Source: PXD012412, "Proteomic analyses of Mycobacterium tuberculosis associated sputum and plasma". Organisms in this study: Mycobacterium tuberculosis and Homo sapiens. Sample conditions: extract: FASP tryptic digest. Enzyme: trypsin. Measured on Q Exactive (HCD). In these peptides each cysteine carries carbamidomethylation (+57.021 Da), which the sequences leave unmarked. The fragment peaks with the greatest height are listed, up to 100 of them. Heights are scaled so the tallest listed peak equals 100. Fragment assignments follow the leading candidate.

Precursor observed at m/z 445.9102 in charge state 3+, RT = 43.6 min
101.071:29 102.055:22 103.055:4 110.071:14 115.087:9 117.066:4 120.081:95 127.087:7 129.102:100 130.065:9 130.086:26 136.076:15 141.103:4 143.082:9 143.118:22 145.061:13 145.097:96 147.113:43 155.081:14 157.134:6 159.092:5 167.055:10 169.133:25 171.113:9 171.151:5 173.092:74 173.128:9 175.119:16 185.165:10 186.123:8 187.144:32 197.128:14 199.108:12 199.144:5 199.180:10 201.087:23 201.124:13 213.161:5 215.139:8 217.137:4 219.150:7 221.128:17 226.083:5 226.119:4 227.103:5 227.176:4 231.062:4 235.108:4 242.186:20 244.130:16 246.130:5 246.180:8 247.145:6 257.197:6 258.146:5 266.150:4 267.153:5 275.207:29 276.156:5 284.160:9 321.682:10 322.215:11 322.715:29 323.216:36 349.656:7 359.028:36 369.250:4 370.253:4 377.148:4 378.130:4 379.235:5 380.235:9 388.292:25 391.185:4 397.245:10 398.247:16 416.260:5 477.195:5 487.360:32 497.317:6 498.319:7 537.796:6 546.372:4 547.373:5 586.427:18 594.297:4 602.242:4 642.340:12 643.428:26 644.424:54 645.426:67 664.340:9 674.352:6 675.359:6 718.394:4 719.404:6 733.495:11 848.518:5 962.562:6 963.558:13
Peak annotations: y1-H2O = 129.102; a2 = 145.097; imm. F = 120.081; b2 = 173.092; y1 = 147.113; y4 = 487.360; y2 = 275.207; y1-NH3 = 130.086; y3 = 388.292; imm. E = 102.055; y5 = 586.427; b3 = 244.130; b2-H2O = 155.081; y8 = 963.558; y6 = 733.495; y2-H2O = 257.197; y9-H2O++ = 537.796; int N(+0.98)DFV = 477.195; y7 = 848.518; int N(+0.98)DF = 378.130; b3-H2O = 226.119
Putative peptide: TAAEN(+0.98)DFVVLKK (0.95)
PTMs: deamidation on N5 | Monoisotopic mass: 1334.7082 Da | Precursor error: +0.4 ppm | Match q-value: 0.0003 | Protein: Keratin, type II cytoskeletal 4 (KRT4, P19013) | Residues: 235-246